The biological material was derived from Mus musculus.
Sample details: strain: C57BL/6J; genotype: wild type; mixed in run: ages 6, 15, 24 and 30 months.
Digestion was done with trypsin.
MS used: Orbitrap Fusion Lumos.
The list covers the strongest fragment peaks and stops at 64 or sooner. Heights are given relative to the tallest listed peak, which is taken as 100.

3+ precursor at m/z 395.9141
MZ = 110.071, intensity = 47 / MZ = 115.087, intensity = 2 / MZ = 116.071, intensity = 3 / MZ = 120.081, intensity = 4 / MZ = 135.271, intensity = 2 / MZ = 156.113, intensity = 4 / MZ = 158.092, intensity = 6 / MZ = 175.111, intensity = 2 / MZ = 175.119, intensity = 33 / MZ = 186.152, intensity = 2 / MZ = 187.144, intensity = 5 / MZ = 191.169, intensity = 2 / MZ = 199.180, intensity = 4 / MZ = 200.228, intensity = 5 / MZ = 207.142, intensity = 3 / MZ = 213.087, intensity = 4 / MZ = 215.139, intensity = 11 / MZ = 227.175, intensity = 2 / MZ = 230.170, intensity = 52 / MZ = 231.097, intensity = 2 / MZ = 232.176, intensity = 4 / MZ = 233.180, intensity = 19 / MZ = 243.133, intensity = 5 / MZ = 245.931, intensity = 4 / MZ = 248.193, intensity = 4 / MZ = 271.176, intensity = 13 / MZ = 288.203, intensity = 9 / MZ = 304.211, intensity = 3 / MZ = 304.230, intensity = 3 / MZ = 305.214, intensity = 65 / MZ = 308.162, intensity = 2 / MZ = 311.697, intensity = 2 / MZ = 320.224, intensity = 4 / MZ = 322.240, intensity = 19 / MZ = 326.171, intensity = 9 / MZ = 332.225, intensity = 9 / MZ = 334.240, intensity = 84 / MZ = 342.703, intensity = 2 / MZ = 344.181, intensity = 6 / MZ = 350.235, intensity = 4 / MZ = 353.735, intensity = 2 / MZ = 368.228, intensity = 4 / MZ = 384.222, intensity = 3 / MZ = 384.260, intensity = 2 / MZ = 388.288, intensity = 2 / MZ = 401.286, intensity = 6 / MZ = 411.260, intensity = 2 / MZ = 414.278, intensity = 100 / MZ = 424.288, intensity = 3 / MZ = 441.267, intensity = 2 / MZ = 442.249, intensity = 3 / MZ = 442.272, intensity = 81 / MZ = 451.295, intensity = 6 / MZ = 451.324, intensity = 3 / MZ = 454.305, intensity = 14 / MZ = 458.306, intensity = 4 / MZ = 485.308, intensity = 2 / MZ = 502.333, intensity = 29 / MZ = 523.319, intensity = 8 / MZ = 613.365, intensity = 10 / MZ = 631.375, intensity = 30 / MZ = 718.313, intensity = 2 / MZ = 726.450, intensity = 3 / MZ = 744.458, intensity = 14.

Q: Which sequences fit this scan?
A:
1. (tmtpro)-HLETLIR	99%

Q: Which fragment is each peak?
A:
- 414.278: a1
- 442.272: b1
- 305.214: tag ion
- 110.071: H immonium
- 175.119: y1
- 631.375: y5
- 502.333: y4
- 744.458: y6
- 271.176: y2-NH3
- 215.139: int. TL
- 613.365: y5-H2O
- 288.203: y2
- 326.171: int. LET-H2O
- 344.181: int. LET
- 401.286: y3
- 158.092: y1-NH3
- 243.133: int. LE
- 187.144: int. TL-CO
- 213.087: int. ET-H2O
- 199.180: int. LI-CO
- 384.222: b4-H2O++
- 726.450: y6-H2O
- 384.260: y3-NH3
- 485.308: y4-NH3
- 231.097: int. ET
- 342.703: b3++
- 227.175: int. LI

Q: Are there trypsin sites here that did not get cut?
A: None.

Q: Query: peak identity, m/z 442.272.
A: m/z 442.272 is due to b1, that is, the first residue (H), charge 1+.